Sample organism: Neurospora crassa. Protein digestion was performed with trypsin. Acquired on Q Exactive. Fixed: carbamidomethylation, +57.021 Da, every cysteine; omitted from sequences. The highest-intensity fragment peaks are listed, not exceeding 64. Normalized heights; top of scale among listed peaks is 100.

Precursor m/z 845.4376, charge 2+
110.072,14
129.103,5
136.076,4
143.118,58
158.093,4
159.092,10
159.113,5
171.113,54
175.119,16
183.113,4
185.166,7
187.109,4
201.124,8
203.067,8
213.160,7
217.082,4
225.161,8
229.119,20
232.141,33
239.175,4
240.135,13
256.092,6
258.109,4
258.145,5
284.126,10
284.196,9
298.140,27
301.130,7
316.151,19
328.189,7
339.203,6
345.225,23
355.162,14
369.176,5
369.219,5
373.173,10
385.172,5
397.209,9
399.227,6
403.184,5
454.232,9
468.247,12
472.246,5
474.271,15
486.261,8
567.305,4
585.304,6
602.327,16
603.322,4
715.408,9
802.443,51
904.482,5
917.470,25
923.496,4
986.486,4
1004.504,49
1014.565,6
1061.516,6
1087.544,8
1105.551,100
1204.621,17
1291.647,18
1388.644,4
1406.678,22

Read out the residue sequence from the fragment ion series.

Precursor m/z 845.4376 at 2+ works out to 1688.861 Da neutral mass.

y ladder, read from the C-terminal end, beginning with water plus a proton (19.018):
y1 175.119: +156.101 = R
y2 232.141: +57.022 = G
y3 345.225: +113.084 = L/I
y4 474.271: +129.046 = E
y5 602.327: +128.056 = Q
y6 715.408: +113.081 = L/I
y7 802.443: +87.035 = S
y8 917.470: +115.027 = D
y9 1004.504: +87.034 = S
y10 1105.551: +101.047 = T
y11 1204.621: +99.070 = V
y12 1291.647: +87.026 = S
y13 1406.678: +115.031 = D
Last y ion to whole peptide (MH+): 283.19 = a stretch that the mass alone does not identify

From a start of one proton (1.007), the b ions read from the N-terminal end:
b2 171.113: +170.106 = a gap that could be A + V, or G + L/I
b3 284.196: +113.083 = L/I
b4 399.227: +115.031 = D
b5 486.261: +87.034 = S

Partial sequence: <gap 170.106>LDSVTSDSLQELGR. Leu and Ile weigh the same, so both are written L.

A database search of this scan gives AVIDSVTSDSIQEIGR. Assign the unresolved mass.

170.106 Da is AV, whose residues add up to 170.106.
Its calculated mass is 1688.858 Da, and the precursor gives 1688.861.

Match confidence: high, 99%
Peak labels:
m/z 1105.55: y10
m/z 143.12: a2
m/z 171.11: b2
m/z 802.44: y7
m/z 1004.50: y9
m/z 232.14: y2
m/z 298.14: internal-IDS-H2O
m/z 917.47: y8
m/z 345.23: y3
m/z 1406.68: y13
m/z 229.12: internal-ID
m/z 316.15: internal-IDS
m/z 1291.65: y12
m/z 1204.62: y11
m/z 602.33: y5
m/z 175.12: y1
m/z 474.27: y4
m/z 468.25: b5-H2O
m/z 715.41: y6
m/z 284.20: b3
m/z 201.12: internal-VT
m/z 203.07: internal-DS
m/z 1087.54: y10-H2O
m/z 486.26: b5
m/z 213.16: internal-VI
m/z 185.17: internal-VI-CO
m/z 328.19: internal-VID
m/z 585.30: y5-NH3
m/z 399.23: b4
m/z 403.18: internal-DSVT
m/z 159.11: internal-SV-CO
m/z 187.11: internal-SV
m/z 158.09: y1-NH3
m/z 258.11: internal-QE
m/z 183.11: internal-VT-H2O
m/z 986.49: y9-H2O